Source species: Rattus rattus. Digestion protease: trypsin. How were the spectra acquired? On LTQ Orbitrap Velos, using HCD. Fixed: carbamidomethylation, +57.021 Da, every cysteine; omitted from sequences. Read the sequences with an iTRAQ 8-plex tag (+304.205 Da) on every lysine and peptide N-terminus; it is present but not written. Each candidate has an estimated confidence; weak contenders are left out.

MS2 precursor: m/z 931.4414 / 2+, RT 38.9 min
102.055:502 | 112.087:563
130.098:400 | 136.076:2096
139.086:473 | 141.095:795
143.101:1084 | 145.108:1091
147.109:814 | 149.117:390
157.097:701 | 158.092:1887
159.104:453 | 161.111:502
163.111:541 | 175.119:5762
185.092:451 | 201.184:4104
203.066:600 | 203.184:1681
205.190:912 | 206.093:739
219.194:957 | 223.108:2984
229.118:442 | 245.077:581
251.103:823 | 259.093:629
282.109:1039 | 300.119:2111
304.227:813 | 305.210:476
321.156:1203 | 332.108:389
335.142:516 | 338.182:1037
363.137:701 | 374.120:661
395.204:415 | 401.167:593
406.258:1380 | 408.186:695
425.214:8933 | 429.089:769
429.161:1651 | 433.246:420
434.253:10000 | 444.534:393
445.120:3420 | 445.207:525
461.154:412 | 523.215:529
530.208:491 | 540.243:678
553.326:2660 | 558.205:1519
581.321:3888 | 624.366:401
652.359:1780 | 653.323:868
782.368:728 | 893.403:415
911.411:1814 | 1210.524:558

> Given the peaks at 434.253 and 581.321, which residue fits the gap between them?
For a gap of 147.068, the match is phenylalanine (F), with residue mass 147.068.

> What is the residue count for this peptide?
The peptide has 13 residues.

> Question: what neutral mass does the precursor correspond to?
1860.868 Da, found by subtracting 1.00728 from the m/z and multiplying the difference by 2.

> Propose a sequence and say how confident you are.
  EFAPSDEELDSYR (confident)

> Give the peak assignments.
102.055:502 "imm. E" | 112.087:563 "imm. R-NH3"
130.098:400 "?" | 136.076:2096 "imm. Y"
139.086:473 "?" | 141.095:795 "?"
143.101:1084 "?" | 145.108:1091 "?"
147.109:814 "?" | 149.117:390 "?"
157.097:701 "int. PS-CO" | 158.092:1887 "y1-NH3"
159.104:453 "?" | 161.111:502 "?"
163.111:541 "?" | 175.119:5762 "y1"
185.092:451 "int. PS" | 201.184:4104 "?"
203.066:600 "int. SD" | 203.184:1681 "?"
205.190:912 "?" | 206.093:739 "?"
219.194:957 "?" | 223.108:2984 "int. SY-CO"
229.118:442 "int. LD" | 245.077:581 "int. DE"
251.103:823 "int. SY" | 259.093:629 "int. EE"
282.109:1039 "int. PSD-H2O" | 300.119:2111 "int. PSD"
304.227:813 "?" | 305.210:476 "cleaved tag"
321.156:1203 "y2-NH3" | 332.108:389 "int. SDE"
335.142:516 "?" | 338.182:1037 "y2"
363.137:701 "?" | 374.120:661 "int. DEE"
395.204:415 "?" | 401.167:593 "?"
406.258:1380 "a1" | 408.186:695 "y3-NH3"
425.214:8933 "y3" | 429.089:769 "?"
429.161:1651 "int. PSDE" | 433.246:420 "?"
434.253:10000 "b1" | 444.534:393 "?"
445.120:3420 "?" | 445.207:525 "?"
461.154:412 "int. SDEE" | 523.215:529 "y4-NH3"
530.208:491 "?" | 540.243:678 "y4"
553.326:2660 "a2" | 558.205:1519 "int. PSDEE"
581.321:3888 "b2" | 624.366:401 "a3"
652.359:1780 "b3" | 653.323:868 "y5"
782.368:728 "y6" | 893.403:415 "y7-H2O"
911.411:1814 "y7" | 1210.524:558 "y10"

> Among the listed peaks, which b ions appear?
b1, b2 and b3.